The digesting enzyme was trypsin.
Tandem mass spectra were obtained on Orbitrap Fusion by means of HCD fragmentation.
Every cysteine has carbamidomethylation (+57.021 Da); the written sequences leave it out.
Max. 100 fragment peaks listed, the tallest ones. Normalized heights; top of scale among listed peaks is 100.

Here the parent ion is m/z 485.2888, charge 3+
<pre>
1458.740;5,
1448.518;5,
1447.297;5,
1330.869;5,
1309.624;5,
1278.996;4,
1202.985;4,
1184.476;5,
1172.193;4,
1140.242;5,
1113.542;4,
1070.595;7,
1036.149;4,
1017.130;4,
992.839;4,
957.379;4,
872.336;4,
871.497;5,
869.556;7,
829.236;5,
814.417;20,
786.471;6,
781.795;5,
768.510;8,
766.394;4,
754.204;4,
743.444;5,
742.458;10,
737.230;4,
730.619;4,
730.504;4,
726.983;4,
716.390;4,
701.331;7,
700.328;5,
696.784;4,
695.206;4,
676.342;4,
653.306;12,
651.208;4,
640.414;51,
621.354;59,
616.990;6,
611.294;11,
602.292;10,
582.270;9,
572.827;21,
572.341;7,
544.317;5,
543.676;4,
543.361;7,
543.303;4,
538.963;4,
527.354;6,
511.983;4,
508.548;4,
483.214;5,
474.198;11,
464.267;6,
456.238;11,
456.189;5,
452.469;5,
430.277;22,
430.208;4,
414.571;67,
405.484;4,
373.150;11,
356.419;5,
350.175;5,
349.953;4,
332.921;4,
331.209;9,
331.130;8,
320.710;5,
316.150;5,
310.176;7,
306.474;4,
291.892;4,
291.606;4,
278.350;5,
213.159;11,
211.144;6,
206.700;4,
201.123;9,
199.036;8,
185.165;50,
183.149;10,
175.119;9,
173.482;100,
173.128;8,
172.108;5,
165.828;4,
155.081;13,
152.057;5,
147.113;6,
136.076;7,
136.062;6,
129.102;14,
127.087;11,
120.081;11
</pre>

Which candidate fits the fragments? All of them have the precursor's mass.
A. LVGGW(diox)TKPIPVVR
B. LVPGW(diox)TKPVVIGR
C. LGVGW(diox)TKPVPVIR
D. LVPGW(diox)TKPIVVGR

It's D: LVPGW(diox)TKPIVVGR.

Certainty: 0.90
Peaks accounted for:
- 414.571: y_11^3+
- 621.354: y_11^2+
- 640.414: y_6
- 185.165: a_2
- 430.277: y_4
- 572.827: y_10^2+
- 474.198: PGW(diox)T internal
- 373.150: PGW(diox) internal
- 213.159: b_2
- 602.292: PGW(diox)TK internal
- 331.209: y_3
- 175.119: y_1
- 768.510: y_7
- 543.361: y_5
- 1070.595: y_9-NH3
- 869.556: y_8
- 320.710: y_6^2+
- 544.317: y_9^2+